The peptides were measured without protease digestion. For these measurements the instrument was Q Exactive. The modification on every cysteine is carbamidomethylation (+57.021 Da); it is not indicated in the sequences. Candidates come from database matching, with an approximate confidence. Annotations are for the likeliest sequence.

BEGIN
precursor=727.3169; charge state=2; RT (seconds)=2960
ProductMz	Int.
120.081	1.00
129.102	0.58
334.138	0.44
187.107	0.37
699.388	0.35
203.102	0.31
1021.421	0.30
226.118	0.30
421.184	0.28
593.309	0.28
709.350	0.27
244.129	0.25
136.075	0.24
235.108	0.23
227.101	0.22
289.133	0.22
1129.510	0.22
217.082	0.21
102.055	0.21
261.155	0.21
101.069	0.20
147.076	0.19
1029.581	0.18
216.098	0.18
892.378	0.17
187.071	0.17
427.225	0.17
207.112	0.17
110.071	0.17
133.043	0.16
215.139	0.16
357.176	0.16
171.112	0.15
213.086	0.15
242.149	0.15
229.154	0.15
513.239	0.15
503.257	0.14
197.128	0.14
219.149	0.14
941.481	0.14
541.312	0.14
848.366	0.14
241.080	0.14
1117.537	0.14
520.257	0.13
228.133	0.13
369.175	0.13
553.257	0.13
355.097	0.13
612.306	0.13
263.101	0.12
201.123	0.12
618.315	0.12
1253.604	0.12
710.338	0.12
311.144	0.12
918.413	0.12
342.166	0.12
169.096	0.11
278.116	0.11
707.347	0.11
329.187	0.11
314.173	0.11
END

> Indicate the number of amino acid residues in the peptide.
Number of residues: 12.

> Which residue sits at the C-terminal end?
Residue: asparagine (N).

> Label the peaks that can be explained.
{"261.155": "y(2)", "421.184": "y(3)", "520.257": "y(4)", "892.378": "y(7)", "1021.421": "y(8)", "187.071": "b(2)", "334.138": "b(3)", "244.129": "y(2)-17", "357.176": "int(QEV)", "101.069": "imm Q", "102.055": "imm E", "120.081": "imm F", "133.043": "imm C(cam)"}

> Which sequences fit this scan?
ADFVEDQEVCKN
Probability: 99%
Other possibilities: none close

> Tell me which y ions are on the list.
y2, y3, y4, y7 and y8.

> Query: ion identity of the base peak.
m/z 120.081 represents imm F, namely the immonium ion of phenylalanine.

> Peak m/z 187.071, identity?
At m/z 187.071 the ion is b(2), which denotes the first 2 residues (AD), charge 1+.

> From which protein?
Albumin (Alb, P07724), residues 331 to 342.